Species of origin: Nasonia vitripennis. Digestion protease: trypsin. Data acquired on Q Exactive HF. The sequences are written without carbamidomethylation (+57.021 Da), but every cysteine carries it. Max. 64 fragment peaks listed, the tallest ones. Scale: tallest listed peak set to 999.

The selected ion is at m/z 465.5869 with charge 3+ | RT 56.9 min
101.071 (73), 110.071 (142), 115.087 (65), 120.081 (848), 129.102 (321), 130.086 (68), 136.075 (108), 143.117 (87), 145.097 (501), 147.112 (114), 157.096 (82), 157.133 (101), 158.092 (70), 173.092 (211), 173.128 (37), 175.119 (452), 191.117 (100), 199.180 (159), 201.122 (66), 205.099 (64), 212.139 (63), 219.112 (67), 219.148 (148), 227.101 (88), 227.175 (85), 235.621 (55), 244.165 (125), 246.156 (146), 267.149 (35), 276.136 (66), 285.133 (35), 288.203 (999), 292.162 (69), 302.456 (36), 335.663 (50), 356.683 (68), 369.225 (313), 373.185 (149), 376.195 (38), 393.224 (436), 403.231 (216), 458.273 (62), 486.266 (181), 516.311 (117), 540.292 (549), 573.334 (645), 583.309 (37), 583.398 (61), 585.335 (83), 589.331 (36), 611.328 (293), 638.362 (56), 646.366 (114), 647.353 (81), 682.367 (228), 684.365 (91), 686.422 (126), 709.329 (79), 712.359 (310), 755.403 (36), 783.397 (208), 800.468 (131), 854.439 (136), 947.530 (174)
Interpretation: TAM(+15.99)KFNLGLDLR
How sure: near certain
Mods: oxidation on M3; Molecular formula: C61H103N17O18S; Explained intensity: 44%; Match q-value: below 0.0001; Source protein: glutamate dehydrogenase [NAD(P)(+)] (100123602, A0A7M7GH58); Protein positions: 515-526; Measured neutral mass: 1393.739 Da
Annotation: {"120.081": "immonium F", "145.097": "a2", "158.092": "y1-NH3", "173.092": "b2", "175.119": "y1", "276.136": "M(+15.99)K internal", "288.203": "y2", "403.231": "y3", "516.311": "y4", "573.334": "y5", "647.353": "y11++", "686.422": "y6", "709.329": "b6", "800.468": "y7", "947.530": "y8"}
Probably mixed in: TDRIPEAAFFAR [z=3] - y2 246.156, b3 373.185, y3 393.224, b4 486.266, y4 540.292, y5 611.328, y6 682.367, b6 712.359, b7 783.397, b8 854.439